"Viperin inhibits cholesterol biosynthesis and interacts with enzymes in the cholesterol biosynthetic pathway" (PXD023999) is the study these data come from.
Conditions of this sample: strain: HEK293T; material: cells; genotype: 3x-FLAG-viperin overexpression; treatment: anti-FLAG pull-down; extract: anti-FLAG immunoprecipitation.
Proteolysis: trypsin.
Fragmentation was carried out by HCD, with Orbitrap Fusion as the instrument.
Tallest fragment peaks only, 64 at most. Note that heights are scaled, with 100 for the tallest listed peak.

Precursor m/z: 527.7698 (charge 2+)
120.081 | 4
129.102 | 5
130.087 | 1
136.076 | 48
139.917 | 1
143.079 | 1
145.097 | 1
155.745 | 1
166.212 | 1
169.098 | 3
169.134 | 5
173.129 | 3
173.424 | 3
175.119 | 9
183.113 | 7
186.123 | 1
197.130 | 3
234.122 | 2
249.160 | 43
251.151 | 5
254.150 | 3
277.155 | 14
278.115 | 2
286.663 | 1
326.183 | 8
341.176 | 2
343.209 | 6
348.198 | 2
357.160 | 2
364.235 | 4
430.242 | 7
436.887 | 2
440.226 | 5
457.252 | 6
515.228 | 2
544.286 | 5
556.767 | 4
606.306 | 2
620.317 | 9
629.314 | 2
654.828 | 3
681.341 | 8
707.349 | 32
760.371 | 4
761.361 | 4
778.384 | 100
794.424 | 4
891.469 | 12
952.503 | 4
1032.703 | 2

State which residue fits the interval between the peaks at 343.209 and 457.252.
The difference is 114.043, which corresponds to asparagine (N), residue mass 114.043.

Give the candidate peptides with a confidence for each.
#1 YLASYNPAR, very strong

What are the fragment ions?
- 136.076: immonium Y
- 169.098: int(PA)
- 175.119: y1
- 249.160: a2
- 277.155: b2
- 278.115: int(YN)
- 326.183: y3-NH3
- 343.209: y3
- 440.226: y4-NH3
- 457.252: y4
- 620.317: y5
- 707.349: y6
- 760.371: y7-H2O
- 761.361: y7-NH3
- 778.384: y7
- 891.469: y8

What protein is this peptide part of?
Origin recognition complex subunit 5 (ORC5, O43913), residues 314 to 322.

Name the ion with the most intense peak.
Ion: y7. m/z: 778.384. Corresponds to the last 7 residues (ASYNPAR), charge 1+.

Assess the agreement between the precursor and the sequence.
The calculated m/z equals 527.7694; accordingly, the error equals +0.7 ppm.